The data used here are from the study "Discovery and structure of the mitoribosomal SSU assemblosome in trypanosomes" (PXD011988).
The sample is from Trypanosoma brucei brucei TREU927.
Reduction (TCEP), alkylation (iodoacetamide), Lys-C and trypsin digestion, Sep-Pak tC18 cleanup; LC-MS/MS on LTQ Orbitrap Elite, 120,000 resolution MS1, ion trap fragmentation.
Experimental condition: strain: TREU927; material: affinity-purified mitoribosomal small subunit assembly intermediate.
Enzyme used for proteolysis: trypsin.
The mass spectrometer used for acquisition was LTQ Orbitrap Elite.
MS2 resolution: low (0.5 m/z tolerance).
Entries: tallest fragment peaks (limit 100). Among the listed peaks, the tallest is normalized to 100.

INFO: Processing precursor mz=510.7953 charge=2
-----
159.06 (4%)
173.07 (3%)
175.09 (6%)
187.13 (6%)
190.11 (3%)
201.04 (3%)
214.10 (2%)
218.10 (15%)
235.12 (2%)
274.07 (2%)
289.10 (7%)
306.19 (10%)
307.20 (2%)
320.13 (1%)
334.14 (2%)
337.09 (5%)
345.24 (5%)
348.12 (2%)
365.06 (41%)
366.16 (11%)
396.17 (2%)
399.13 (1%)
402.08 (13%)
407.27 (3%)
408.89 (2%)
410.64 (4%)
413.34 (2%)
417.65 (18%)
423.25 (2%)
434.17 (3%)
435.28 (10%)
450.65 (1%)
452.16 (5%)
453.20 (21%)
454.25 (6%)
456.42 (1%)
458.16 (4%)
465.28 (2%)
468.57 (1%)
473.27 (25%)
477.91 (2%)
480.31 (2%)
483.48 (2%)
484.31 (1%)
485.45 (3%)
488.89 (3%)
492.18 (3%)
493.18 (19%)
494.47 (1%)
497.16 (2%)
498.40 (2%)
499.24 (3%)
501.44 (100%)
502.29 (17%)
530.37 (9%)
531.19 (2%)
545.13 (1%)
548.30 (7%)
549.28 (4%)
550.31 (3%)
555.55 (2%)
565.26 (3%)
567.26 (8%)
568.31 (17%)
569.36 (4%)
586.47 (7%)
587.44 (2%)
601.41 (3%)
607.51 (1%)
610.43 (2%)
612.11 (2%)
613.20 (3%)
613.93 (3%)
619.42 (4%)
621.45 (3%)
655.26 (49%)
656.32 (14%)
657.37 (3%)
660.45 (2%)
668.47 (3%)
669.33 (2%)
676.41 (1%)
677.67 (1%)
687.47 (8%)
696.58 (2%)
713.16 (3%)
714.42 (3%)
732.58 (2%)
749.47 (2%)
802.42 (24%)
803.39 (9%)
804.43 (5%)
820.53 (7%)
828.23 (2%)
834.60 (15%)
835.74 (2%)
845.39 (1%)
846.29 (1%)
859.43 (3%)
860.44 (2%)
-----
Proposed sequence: SVFTIAINR (0.99)
Formula: C46H77N13O13 | Calculated monoisotopic mass: 1019.5764 Da | Error: -0.3 ppm | Protein: Uncharacterized protein (Tb10.70.3940, Q38BP8) | Residues: 1478-1486 | Precursor neutral mass: 1019.576 Da | Order taken from the database: S1-V2
Assigned peaks:
y1: 175.09
y2: 289.10
y3: 402.08
y4: 473.27
y5: 586.47
y6: 687.47
y7: 834.60
y7++: 417.65
b2: 187.13
b4: 435.28
b5: 548.30
b6: 619.42
b7: 732.58
b5-H2O: 530.37
b6-H2O: 601.41
b7-H2O: 714.42
a2: 159.06
a3: 306.19
precursor-H2O++: 501.44
b5-H2O iso1: 531.19
y5 iso1: 587.44
y7 iso1: 835.74